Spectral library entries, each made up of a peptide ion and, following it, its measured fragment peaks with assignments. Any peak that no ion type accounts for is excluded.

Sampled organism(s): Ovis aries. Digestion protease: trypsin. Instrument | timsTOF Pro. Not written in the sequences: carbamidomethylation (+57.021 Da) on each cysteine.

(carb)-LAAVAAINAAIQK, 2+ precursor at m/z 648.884
• add_peak(228.13, 41) "b2"
• add_peak(256.17, 19) "internal AAI"
• add_peak(257.16, 11) "y2-18"
• add_peak(275.17, 16) "y2"
• add_peak(299.17, 91) "b3"
• add_peak(313.19, 10) "internal AIQ"
• add_peak(384.22, 15) "internal AAIQ"
• add_peak(398.24, 79) "b4"
• add_peak(459.29, 20) "y4"
• add_peak(469.28, 29) "b5"
• add_peak(540.32, 34) "b6"
• add_peak(644.37, 32) "y6"
• add_peak(757.46, 76) "y7"
• add_peak(828.49, 65) "y8"
• add_peak(899.53, 100) "y9"
• add_peak(998.60, 19) "y10"
• add_peak(1069.63, 8) "y11"
• add_peak(1140.68, 9) "y12"
Estimated probability: 90%

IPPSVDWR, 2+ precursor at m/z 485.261
• add_peak(361.20, 58) "y2"
• add_peak(380.19, 22) "y6^2"
• add_peak(419.71, 7) "y7-18^2"
• add_peak(428.72, 53) "y7^2"
• add_peak(488.22, 1) "internal SVDW"
• add_peak(496.24, 36) "internal PPSVD"
• add_peak(575.29, 3) "y4"
• add_peak(609.32, 3) "b6"
• add_peak(662.33, 18) "y5"
• add_peak(759.38, 100) "y6"
• add_peak(856.42, 3) "y7"
Estimated probability: 95%